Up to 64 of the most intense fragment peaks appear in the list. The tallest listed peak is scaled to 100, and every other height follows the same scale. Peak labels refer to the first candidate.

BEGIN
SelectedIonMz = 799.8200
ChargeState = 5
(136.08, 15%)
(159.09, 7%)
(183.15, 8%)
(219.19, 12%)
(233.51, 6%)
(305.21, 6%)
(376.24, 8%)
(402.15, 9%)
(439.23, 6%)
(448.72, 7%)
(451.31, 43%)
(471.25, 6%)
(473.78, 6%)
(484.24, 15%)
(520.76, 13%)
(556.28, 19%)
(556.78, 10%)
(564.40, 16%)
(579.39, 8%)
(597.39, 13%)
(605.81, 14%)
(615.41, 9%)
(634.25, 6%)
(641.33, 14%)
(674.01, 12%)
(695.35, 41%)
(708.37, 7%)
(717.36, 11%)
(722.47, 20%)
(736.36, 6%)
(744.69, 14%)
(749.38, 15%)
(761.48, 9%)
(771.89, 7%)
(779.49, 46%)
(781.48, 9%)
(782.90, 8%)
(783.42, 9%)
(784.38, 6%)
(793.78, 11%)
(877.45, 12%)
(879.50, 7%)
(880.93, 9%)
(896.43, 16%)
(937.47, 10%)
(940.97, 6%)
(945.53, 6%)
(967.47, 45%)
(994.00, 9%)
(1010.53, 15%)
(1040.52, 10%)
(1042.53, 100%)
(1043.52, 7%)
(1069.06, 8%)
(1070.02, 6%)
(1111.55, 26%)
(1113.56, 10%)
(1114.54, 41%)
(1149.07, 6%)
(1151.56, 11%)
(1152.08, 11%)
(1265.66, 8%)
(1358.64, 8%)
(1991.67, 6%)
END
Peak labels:
- 136.08: imm. Y
- 159.09: imm. W
- 305.21: cleaved tag
- 376.24: b1
- 451.31: y1
- 564.40: y2
- 722.47: y4
- 761.48: y5-H2O
- 779.49: y5
- 877.45: b6
- 1040.52: b7
- 1111.55: b8
Top hit: [+304.2054]-AVEGTDYAVATSLLQGANAWFFIEEDIGGTLK[+304.2054] (good, 90%)
Modified residues: an iTRAQ 8-plex tag on the N-terminus and an iTRAQ 8-plex tag on K32
Elemental formula: C168[13C]14H280N42[15N]2O56
Intensity explained: 24%
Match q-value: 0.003
From protein: 50S ribosomal protein L10 (PTTT1_LOCUS21733, A0A8J9X294)
Position in protein: 68-99
Observed mass: 3994.064 Da
Residues the ladder does not order: V2-D6, V9-I27, G29-T30

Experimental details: The sample analysed here came from Phaeodactylum tricornutum. Recorded for this sample: material: cells. Proteolysis: trypsin. What were the spectra measured on? LTQ Orbitrap Velos.